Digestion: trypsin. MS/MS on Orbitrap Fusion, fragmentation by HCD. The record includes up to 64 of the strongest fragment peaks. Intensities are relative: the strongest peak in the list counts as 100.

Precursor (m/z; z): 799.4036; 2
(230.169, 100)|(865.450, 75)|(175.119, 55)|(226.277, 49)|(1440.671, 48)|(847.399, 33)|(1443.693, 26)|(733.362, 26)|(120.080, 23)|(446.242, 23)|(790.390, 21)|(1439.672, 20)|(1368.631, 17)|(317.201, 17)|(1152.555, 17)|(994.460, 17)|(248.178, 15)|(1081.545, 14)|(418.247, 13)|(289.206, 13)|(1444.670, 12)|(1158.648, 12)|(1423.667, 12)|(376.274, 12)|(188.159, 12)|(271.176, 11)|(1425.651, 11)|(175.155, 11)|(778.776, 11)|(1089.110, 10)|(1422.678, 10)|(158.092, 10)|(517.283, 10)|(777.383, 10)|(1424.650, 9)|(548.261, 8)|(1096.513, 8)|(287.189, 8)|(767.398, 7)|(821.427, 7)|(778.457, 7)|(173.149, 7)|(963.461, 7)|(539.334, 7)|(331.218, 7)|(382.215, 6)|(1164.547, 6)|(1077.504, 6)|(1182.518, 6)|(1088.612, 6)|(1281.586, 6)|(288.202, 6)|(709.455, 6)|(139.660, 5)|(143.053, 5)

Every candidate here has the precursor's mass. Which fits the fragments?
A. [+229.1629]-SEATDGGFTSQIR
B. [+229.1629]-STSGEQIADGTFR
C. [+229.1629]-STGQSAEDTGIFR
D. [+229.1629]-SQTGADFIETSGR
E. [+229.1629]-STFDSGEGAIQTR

The answer is A.

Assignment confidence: confident
Fragment ions:
Imm-F 120.080
y1-NH3 158.092
y1 175.119
intact tag 230.169
y2-NH3 271.176
y2 288.202
a1 289.206
b1 317.201
a2 418.247
b2 446.242
b3 517.283
b5 733.362
b6 790.390
b7 847.399
y8 865.450
y9-NH3 963.461
b8 994.460
b9-H2O 1077.504
y10 1081.545
y11 1152.555
b10-H2O 1164.547
y12 1281.586
b12 1423.667